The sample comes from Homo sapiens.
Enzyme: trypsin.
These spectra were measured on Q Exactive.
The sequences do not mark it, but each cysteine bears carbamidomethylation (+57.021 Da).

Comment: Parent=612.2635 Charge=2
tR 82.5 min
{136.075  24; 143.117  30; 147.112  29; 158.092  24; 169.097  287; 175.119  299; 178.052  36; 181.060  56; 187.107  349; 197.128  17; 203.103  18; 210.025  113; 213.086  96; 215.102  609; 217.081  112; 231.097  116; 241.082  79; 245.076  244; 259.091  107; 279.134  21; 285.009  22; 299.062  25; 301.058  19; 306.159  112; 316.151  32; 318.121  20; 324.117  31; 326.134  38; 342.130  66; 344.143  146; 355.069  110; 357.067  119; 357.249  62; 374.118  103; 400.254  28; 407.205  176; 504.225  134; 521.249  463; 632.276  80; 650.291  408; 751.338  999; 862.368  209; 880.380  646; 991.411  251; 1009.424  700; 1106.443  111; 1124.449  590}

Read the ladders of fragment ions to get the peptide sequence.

Charge 2+ and m/z 612.2635 put the neutral mass of the precursor at 1222.512 Da.

y ladder from the C-terminus, baseline water + proton = 19.018:
y1 175.119: +156.101 = R
y2 306.159: +131.040 = M
y3 407.205: +101.046 = T
y4 521.249: +114.044 = N
y5 650.291: +129.042 = E
y6 751.338: +101.047 = T
y7 880.380: +129.042 = E
y8 1009.424: +129.044 = E
y9 1124.449: +115.025 = D
From: last y ion; to: whole peptide (MH+); difference: 99.07 = V

In the b series, reading runs from the N-terminus and begins at a proton (1.007):
b2 215.102: +214.095 = a gap consistent with D + V
b3 344.143: +129.041 = E

Peptide: VDEETENTMR | calculated mass: 1222.514 Da.

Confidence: almost certain, 99%
What each peak is: 175.119 y1, 306.159 y2, 407.205 y3, 521.249 y4, 650.291 y5, 751.338 y6, 880.380 y7, 1009.424 y8, 1124.449 y9, 215.102 b2, 344.143 b3, 158.092 y1-NH3, 504.225 y4-NH3, 632.276 y5-H2O, 862.368 y7-H2O, 991.411 y8-H2O, 1106.443 y9-H2O, 326.134 b3-H2O, 187.107 a2, 316.151 a3, 203.103 int(ET-CO), 213.086 int(ET-H2O), 217.081 int(DE-CO), 231.097 int(ET), 241.082 int(EE-H2O), 245.076 int(DE), 259.091 int(EE), 374.118 int(DEE)